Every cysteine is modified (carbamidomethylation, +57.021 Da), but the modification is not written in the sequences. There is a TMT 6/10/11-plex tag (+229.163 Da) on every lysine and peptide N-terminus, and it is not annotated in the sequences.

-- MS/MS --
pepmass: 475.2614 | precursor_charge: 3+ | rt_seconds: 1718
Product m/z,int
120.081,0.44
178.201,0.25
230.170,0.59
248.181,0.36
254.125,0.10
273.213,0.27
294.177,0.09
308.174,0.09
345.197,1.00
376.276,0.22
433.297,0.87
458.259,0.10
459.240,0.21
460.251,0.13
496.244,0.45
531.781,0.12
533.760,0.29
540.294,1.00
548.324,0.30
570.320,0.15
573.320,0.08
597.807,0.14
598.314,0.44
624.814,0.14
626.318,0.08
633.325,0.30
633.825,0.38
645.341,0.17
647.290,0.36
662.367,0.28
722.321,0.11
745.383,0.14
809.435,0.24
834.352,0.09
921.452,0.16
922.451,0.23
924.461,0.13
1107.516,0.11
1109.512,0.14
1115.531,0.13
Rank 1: N(+0.98)NRFNDGK
Assignment confidence: 0.99
Chemical formula: C55[13C]8H100N16[15N]2O19
Precursor mass error: +0.2 ppm
Intensity explained: 60%
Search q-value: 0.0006
Protein match: Regucalcin (Rgn, Q64374)
Residues: 99-106
Taxon: Mus musculus
Peak identities:
| m/z | ion |
|---|---|
| 540.294 | y7++ |
| 345.197 | b1+ |
| 433.297 | y2+ |
| 230.170 | intact tag |
| 496.244 | b6++ |
| 120.081 | immonium F |
| 598.314 | b3-NH3+ |
| 548.324 | y3+ |
| 662.367 | y4+ |
| 809.435 | y5+ |
| 376.276 | y1+ |
| 459.240 | b2+ |
| 645.341 | y4-NH3+ |
| 745.383 | b4-NH3+ |
| 531.781 | y7-NH3++ |
| 308.174 | b3++ |

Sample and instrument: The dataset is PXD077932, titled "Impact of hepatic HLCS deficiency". Organism of origin: Mus musculus. Conditions of this sample: run type: fraction series; material: liver; genotype: Hlcs floxed; time: 24 h fasted; tmt mix: eGFP-injected control and iCre-injected Hlcs liver knockout; fraction: 16. Digestion enzyme: trypsin. Setup: Orbitrap Fusion Lumos, HCD.